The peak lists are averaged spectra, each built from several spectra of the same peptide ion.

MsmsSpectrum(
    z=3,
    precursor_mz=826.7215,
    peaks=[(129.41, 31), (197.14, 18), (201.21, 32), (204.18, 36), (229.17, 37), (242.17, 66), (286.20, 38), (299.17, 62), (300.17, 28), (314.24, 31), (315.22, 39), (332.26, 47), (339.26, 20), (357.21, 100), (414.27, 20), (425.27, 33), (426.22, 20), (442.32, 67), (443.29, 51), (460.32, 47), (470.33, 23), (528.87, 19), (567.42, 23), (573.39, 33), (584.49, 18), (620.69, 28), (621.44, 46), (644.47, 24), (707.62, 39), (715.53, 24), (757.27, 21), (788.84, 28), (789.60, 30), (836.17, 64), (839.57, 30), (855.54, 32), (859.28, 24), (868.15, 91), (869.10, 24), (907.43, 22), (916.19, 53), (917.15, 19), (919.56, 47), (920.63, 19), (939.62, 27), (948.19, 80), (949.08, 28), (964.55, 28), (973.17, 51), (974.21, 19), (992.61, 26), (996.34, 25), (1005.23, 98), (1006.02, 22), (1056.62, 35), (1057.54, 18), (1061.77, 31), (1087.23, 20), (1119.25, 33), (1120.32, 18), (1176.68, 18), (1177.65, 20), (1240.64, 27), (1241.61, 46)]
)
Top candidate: AGLDLNC[Carbamidomethyl]GTYTQQHGM[Oxidation]AAIQQGK
Posterior probability: 0.99
Modifications: carbamidomethylation on C7 and oxidation on M16
Formula: C102H164N32O36S2
Monoisotopic mass: 2477.1427 Da
Intensity explained: 49%
Bonds covered: 16 of 22
Residues whose order the peaks leave open: A1-L3, T11-Q13, G15-M16, G22-K23
Peaks accounted for: y2 = 204.18; y3 = 332.26; y4 = 460.32; y5 = 573.39; y6 = 644.47; y7 = 715.53; y9 = 919.56; y10 = 1056.62; y10²⁺ = 528.87; y13²⁺ = 707.62; y14²⁺ = 788.84; y15²⁺ = 839.57; y16²⁺ = 868.15; y17²⁺ = 948.19; y18²⁺ = 1005.23; y19²⁺ = 1061.77; y20²⁺ = 1119.25; b3 = 242.17; b4 = 357.21; b5 = 470.33; y3-H2O = 314.24; y4-H2O = 442.32; b4-H2O = 339.26; b6-NH3 = 567.42; y9+i = 920.63; y10+i = 1057.54

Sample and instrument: In terms of species, the sample is from Zea mays. The method of fragmentation was HCD. Low-resolution MS/MS; allow 0.5 m/z on fragment masses.